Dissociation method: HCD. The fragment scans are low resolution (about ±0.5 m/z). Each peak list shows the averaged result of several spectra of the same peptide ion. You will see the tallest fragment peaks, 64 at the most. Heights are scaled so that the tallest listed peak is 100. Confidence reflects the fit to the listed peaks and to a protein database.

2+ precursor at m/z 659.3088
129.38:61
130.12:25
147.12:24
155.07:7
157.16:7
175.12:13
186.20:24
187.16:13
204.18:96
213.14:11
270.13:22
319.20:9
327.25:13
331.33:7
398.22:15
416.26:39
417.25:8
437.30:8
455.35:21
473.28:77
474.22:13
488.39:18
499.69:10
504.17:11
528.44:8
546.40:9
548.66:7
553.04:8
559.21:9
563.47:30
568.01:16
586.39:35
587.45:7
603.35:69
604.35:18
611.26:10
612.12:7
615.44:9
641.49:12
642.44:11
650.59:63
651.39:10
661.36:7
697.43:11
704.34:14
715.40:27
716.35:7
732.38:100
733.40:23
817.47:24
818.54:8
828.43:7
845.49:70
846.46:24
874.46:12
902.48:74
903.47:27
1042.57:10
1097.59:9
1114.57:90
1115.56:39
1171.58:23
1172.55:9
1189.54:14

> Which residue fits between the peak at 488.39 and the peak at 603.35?
The match is aspartate (D): gap 114.96, residue mass 115.03.

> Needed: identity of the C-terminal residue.
K, that is, lysine.

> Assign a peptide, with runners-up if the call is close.
#1 RAMEDEIGPDGK, very strong

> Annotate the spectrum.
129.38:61 [?]
130.12:25 [y1-NH3+]
147.12:24 [y1+]
155.07:7 [?]
157.16:7 [?]
175.12:13 [?]
186.20:24 [y2-H2O+]
187.16:13 [?]
204.18:96 [y2+]
213.14:11 [?]
270.13:22 [?]
319.20:9 [y3+]
327.25:13 [?]
331.33:7 [a3+]
398.22:15 [y4-H2O+]
416.26:39 [y4+]
417.25:8 [y4+ iso1]
437.30:8 [?]
455.35:21 [y5-H2O+]
473.28:77 [y5+]
474.22:13 [y5+ iso1]
488.39:18 [b4+]
499.69:10 [?]
504.17:11 [?]
528.44:8 [?]
546.40:9 [?]
548.66:7 [?]
553.04:8 [?]
559.21:9 [?]
563.47:30 [?]
568.01:16 [?]
586.39:35 [y6+]
587.45:7 [y6+ iso1]
603.35:69 [b5+]
604.35:18 [b5+ iso1]
611.26:10 [?]
612.12:7 [?]
615.44:9 [?]
641.49:12 [?]
642.44:11 [?]
650.59:63 [parent-H2O++]
651.39:10 [?]
661.36:7 [?]
697.43:11 [y7-H2O+]
704.34:14 [a6+]
715.40:27 [y7+]
716.35:7 [y7+ iso1]
732.38:100 [b6+]
733.40:23 [b6+ iso1]
817.47:24 [a7+]
818.54:8 [?]
828.43:7 [b7-NH3+]
845.49:70 [b7+]
846.46:24 [b7+ iso1]
874.46:12 [a8+]
902.48:74 [b8+]
903.47:27 [b8+ iso1]
1042.57:10 [?]
1097.59:9 [b10-NH3+]
1114.57:90 [b10+]
1115.56:39 [b10+ iso1]
1171.58:23 [b11+]
1172.55:9 [b11+ iso1]
1189.54:14 [?]

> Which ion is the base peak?
The ion b6+ accounts for m/z 732.38: the first 6 residues (RAMEDE), charge 1+.

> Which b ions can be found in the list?
b4, b5, b6, b7, b8, b10 and b11.

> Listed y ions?
y1, y2, y3, y4, y5, y6 and y7.